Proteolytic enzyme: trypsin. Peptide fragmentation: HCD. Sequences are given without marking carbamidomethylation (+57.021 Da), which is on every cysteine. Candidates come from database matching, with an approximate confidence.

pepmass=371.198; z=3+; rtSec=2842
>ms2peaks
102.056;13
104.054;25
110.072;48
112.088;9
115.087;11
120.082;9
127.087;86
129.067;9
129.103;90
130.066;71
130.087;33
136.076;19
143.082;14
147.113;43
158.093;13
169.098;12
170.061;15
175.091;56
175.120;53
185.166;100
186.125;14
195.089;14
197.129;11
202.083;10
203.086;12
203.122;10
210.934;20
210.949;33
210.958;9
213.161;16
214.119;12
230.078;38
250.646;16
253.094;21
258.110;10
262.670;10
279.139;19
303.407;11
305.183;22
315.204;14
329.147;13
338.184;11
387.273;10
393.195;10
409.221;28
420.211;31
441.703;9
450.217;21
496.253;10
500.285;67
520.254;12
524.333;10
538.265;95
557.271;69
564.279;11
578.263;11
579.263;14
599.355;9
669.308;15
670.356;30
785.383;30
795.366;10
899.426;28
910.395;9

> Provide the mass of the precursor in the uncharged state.
1110.572 Da, the result of (m/z minus 1.00728) times 3.

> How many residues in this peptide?
Length: 10 residues.

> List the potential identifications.
LVNDIHDSAK (prob. 99%)

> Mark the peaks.
110.07 imm. H
129.10 y1-H2O
130.09 y1-NH3
147.11 y1
185.17 a2
213.16 b2
279.14 y5++
305.18 y3
329.15 internal-VND
393.20 y7++
420.21 y4
441.70 y8-NH3++
450.22 y8++
557.27 y5
670.36 y6
785.38 y7
899.43 y8

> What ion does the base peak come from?
That peak, m/z 185.166, is a2: the first 2 residues (LV), charge 1+, minus CO.

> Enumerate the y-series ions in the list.
y1, y3, y4, y5, y6, y7 and y8.

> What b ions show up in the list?
b2.